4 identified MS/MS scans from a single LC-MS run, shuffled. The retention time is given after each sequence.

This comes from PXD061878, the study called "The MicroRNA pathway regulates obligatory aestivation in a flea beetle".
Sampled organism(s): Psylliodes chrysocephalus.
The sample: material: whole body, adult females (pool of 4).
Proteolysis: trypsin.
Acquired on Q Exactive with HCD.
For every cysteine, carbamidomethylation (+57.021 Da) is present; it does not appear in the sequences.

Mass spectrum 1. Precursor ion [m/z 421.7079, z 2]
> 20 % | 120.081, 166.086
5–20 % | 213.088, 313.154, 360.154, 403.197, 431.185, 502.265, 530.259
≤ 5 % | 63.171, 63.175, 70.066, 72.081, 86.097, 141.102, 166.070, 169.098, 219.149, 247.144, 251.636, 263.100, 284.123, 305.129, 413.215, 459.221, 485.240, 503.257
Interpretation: APDFVFF
Conf.: 95%
Fragment annotation: Imm-P (70.066); Imm-V (72.081); Imm-F (120.081); a2 (141.102); y1 (166.086); b2 (169.098); internal PD (213.088); internal FV-CO (219.149); internal FV (247.144); internal DF (263.100); b3 (284.123); y2 (313.154); internal PDF (360.154); a4 (403.197); b4 (431.185); internal PDFV (459.221); a5 (502.265); b5 (530.259)
Recorded at 83.5 min

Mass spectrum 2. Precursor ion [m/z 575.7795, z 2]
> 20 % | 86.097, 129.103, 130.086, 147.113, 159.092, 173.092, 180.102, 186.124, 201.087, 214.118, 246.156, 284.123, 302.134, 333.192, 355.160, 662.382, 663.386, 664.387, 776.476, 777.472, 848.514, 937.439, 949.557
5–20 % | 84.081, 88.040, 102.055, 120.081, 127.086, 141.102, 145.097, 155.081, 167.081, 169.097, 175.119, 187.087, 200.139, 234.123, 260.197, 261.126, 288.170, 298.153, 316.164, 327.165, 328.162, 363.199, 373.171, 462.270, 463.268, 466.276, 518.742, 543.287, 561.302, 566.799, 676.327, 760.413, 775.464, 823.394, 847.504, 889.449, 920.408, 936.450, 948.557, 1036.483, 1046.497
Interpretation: NVNFN[+0.9840]SLDAR
Conf.: 99%
Fragment annotation: Imm-L/I (86.097); Imm-D (88.040); Imm-F (120.081); y1 (175.119); a2 (186.124); b2 (214.118); y2 (246.156); b3 (328.162); y5-H2O (543.287); y5 (561.302); y6 (676.327); y7 (823.394); y8-NH3 (920.408); y8 (937.439)
Recorded at 32.6 min

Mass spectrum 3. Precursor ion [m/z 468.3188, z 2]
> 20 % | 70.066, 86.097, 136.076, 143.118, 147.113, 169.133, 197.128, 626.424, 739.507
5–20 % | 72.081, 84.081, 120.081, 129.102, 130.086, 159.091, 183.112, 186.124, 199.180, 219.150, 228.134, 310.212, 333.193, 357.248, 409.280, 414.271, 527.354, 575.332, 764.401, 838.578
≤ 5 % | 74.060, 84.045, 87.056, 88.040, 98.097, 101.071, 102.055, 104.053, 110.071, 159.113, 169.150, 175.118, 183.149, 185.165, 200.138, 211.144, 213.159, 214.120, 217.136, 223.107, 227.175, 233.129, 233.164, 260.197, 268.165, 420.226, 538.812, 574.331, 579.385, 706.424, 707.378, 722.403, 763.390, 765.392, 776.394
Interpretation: PVIVLGPLK
Conf.: 99%
Fragment annotation: Imm-P (70.066); Imm-V (72.081); Imm-K-NH3 (84.081); Imm-L/I (86.097); y1-H2O (129.102); y1-NH3 (130.086); y1 (147.113); a2 (169.133); internal PL-CO (183.149); internal VI-CO (185.165); b2 (197.128); internal PL (211.144); internal VI (213.159); y2 (260.197); internal LGP (268.165); b3 (310.212); y3 (357.248); b4 (409.280); y4 (414.271); y5 (527.354); b6 (579.385); y6 (626.424); y7 (739.507); y8 (838.578)
Recorded at 47.5 min

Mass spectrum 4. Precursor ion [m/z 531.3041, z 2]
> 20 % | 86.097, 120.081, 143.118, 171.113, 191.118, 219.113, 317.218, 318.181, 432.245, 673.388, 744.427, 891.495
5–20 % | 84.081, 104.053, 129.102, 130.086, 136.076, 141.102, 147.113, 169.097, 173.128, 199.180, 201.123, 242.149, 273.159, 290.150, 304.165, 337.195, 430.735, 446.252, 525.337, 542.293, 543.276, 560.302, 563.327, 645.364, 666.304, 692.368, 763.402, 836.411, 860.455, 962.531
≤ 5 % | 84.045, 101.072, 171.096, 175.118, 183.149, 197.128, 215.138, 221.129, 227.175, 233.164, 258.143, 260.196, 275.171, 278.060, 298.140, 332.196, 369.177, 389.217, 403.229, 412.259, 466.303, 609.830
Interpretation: VAFALQN[+0.9840]GLK
Conf.: 99%
Fragment annotation: Imm-Q-NH3 (84.045); Imm-K-NH3 (84.081); Imm-L/I (86.097); Imm-Q (101.072); Imm-F (120.081); y1-H2O (129.102); y1-NH3 (130.086); a2 (143.118); y1 (147.113); b2 (171.113); internal AF-CO (191.118); internal AF (219.113); internal LQ (242.149); y2 (260.196); internal AFA (290.150); y3 (317.218); b3 (318.181); internal FAL (332.196); y6 2+ (337.195); b4 (389.217); y4 (432.245); y8 2+ (446.252); y5-NH3 (543.276); y5 (560.302); y6 (673.388); y7 (744.427); y8 (891.495); y9 (962.531)
Recorded at 43.9 min